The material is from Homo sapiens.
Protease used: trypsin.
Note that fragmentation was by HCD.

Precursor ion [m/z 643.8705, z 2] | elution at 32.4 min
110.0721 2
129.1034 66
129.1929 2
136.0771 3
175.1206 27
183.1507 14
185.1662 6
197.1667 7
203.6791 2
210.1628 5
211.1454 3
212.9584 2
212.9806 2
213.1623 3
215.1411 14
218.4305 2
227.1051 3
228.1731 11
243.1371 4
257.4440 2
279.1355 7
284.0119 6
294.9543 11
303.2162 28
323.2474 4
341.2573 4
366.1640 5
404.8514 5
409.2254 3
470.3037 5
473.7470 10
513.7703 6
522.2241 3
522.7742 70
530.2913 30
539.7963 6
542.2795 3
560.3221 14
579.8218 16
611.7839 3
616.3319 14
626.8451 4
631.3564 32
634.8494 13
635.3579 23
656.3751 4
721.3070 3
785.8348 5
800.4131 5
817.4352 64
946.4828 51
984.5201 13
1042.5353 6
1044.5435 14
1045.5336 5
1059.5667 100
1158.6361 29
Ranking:
  KVLEWAQEKR (high)
Mass error: +9.5 ppm | Intensity explained: 64% | Backbone bonds with an ion: 8 of 9 | Protein: Protein FAM118B (FAM118B, Q9BPY3) | Location: 189-198 | Taxon: Homo sapiens | Neutral mass: 1285.726 Da | Order taken from the database: Q7-E8
Ion assignments: 175.1206 (y1); 185.1662 (int VL-CO); 210.1628 (b2-H2O); 211.1454 (b2-NH3); 213.1623 (int VL); 215.1411 (int LE-CO); 228.1731 (b2); 243.1371 (int LE); 303.2162 (y2); 323.2474 (b3-H2O); 341.2573 (b3); 409.2254 (y6^2); 470.3037 (b4); 473.7470 (y7^2); 530.2913 (y8^2); 560.3221 (y4); 579.8218 (y9^2); 631.3564 (y5); 635.3579 (prec-NH3^2); 656.3751 (b5); 800.4131 (y6-NH3); 817.4352 (y6); 946.4828 (y7); 984.5201 (b8); 1042.5353 (y8-NH3); 1059.5667 (y8); 1158.6361 (y9)